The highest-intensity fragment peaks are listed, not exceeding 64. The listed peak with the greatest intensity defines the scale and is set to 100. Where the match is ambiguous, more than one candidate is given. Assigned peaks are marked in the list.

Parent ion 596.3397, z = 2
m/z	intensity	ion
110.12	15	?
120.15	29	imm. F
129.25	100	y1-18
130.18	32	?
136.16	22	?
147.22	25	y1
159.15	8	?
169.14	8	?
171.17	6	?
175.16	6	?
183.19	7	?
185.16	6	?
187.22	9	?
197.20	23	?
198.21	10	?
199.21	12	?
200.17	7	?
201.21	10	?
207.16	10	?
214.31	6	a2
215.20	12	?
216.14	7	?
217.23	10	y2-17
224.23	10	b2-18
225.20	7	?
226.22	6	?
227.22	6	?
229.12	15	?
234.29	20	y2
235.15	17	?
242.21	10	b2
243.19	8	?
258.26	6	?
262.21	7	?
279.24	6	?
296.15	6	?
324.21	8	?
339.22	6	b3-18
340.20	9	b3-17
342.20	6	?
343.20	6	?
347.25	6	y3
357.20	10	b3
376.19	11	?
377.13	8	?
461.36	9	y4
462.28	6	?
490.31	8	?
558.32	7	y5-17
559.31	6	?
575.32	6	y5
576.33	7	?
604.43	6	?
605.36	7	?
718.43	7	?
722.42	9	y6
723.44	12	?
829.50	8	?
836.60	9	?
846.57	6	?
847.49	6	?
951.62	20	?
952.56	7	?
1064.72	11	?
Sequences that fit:
1. KLDIFNNLSK, probability 0.99
Modified residues: none
Molecular formula: C54H90N14O16
Calculated monoisotopic mass: 1190.6659 Da
Precursor error: -0.9 ppm
Explained intensity: 37%
Cleavages seen: 8 of 9
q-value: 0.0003
Protein's organism: Apis mellifera
Measured neutral mass: 1190.665 Da
Stretches of unproven order: K1-L2

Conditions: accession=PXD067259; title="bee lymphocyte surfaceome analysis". The analysed material came from Apis mellifera. Sample details: material: hemocytes; extract: cell-surface tryptic shaving peptides. Cleaved with trypsin. These are HCD spectra acquired on Orbitrap Exploris 240. Fragment masses are of low resolution, good to about 0.5 m/z.